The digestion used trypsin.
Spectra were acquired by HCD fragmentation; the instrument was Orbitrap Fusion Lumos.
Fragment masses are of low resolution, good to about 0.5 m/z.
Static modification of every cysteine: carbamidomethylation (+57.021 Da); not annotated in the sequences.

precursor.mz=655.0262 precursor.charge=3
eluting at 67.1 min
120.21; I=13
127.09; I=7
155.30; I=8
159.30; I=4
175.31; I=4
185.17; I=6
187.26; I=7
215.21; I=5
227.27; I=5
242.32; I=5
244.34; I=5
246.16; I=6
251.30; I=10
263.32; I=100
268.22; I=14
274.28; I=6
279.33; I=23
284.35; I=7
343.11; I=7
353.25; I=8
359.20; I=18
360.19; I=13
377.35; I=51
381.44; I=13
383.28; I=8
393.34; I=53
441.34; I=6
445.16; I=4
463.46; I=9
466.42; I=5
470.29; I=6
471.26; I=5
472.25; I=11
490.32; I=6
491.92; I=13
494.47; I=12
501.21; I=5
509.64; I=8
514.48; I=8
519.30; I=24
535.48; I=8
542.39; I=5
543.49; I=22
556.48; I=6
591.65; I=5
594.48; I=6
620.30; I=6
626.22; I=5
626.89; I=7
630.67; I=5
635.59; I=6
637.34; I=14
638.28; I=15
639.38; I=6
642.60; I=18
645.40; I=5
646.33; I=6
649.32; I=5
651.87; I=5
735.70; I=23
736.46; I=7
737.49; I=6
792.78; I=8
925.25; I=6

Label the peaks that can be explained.
284.35 (y2+) | 383.28 (y3+) | 470.29 (y4+) | 463.46 (y9++) | 535.48 (y11++) | 642.60 (y13++) | 735.70 (y14++) | 155.30 (b2+) | 268.22 (b3+) | 381.44 (b4+) | 494.47 (b5+) | 159.30 (Imm-W)

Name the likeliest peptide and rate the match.
GPLLIWTISGPDSGVSVHK, 99%

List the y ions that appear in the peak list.
y2, y3, y4, y9, y11, y13 and y14.

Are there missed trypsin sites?
Count: 0.